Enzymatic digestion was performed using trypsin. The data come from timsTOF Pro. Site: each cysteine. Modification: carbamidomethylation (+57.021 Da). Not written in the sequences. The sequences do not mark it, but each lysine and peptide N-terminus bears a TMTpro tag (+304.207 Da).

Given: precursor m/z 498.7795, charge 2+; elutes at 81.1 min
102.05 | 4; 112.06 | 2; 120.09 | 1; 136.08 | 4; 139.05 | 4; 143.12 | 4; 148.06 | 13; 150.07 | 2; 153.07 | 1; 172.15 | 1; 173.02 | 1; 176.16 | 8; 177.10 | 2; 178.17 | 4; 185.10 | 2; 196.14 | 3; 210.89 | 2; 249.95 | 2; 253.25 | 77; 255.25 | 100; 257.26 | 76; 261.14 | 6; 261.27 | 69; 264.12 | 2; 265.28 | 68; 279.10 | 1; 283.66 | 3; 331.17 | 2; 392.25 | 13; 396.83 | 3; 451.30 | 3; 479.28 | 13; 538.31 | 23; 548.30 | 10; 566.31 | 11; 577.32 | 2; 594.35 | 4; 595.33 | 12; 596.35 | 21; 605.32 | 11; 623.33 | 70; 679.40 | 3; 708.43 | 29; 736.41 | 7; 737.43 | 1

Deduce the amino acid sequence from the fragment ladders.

Given a precursor m/z of 498.7795 and a charge of 2+, the neutral mass equals 995.544 Da.

Series: y; read from: C-terminus; start: water plus a proton (19.018):
y1 148.06: +129.04 = E
y2 261.14: +113.08 = L/I
y(n) 605.32: +344.18 = a gap, not read here
MH+ exceeds the last y ion by 391.23, corresponding to S with the terminal +304.21

b-ion ladder, read starting at the N-terminus, from a single proton (1.007):
b1 392.25: +391.24 = S with the terminal +304.21
b2 479.28: +87.03 = S
b3 566.31: +87.03 = S
b4 623.33: +57.02 = G
b5 736.41: +113.08 = L/I
Beyond the last b ion, up to the whole peptide (MH+, less water): 242.13 = a gap, perhaps E + L/I

The spectrum matches SSSGLLE, whose calculated mass is 995.546 Da. Caveat: nothing in these steps tells L from I.

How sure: very strong, 98%
Marked peaks: 148.06 y1, 261.14 y2, 605.32 y6, 392.25 b1, 479.28 b2, 566.31 b3, 623.33 b4, 736.41 b5, 548.30 b3-H2O, 538.31 a3, 708.43 a5